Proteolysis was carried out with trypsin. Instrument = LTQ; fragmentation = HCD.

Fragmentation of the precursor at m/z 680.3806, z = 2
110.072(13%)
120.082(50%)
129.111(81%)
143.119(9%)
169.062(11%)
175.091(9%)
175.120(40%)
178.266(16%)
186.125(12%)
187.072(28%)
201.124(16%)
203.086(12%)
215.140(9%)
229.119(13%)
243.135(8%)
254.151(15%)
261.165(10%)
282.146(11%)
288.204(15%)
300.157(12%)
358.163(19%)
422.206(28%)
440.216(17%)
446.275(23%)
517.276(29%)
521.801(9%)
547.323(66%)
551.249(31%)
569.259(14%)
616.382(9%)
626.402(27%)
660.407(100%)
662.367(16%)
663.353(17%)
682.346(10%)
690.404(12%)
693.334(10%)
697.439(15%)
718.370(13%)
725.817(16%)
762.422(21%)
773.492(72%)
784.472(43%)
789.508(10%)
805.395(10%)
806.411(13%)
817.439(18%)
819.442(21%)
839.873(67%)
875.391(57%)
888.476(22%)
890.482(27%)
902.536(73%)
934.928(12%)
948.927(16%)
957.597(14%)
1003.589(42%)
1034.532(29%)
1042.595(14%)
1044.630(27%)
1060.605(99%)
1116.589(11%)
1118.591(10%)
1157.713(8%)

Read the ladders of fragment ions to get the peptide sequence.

The neutral mass of the precursor (m/z 680.3806, 2+) is 1358.747 Da.

We read the y series from the C-terminus, starting from water plus a proton (19.018):
y1 175.120: +156.102 = R
y2 288.204: +113.084 = L/I
y4 446.275: +158.071 = a gap that fits A + S, or G + T (order open)
y5 547.323: +101.048 = T
y6 660.407: +113.084 = L/I
y7 773.492: +113.085 = L/I
y8 902.536: +129.044 = E
y9 1003.589: +101.053 = T
y10 1060.605: +57.016 = G
Subtract the last y ion from the whole peptide (MH+): 299.15 = a gap that fits L/I + W (order open)

b series read N-terminus first; origin at a proton (1.007):
b 187.072: +186.065 = a gap that fits W, or A + D, or E + G (order open)
b 300.157: +113.085 = L/I

These steps get as far as [gap 186.065]LGTELLT[gap 158.071]LR, leaving the gaps open. Read L as L or I.

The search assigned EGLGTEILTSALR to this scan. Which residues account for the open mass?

EG accounts for the 186.065 gap (calc. 186.064).
SA accounts for the 158.071 gap (calc. 158.069).
Whole peptide: calculated 1358.741 Da, measured 1358.747.

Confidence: secure
Matched peaks:
m/z 169.062: b2-18
m/z 175.120: y1
m/z 187.072: b2
m/z 215.140: int(LT)
m/z 243.135: int(EI)
m/z 282.146: b3-18
m/z 288.204: y2
m/z 300.157: b3
m/z 440.216: b5-18
m/z 446.275: y4
m/z 521.801: y10-18^2+
m/z 547.323: y5
m/z 569.259: b6-18
m/z 660.407: y6
m/z 682.346: b7-18
m/z 773.492: y7
m/z 902.536: y8
m/z 1003.589: y9
m/z 1042.595: y10-18
m/z 1060.605: y10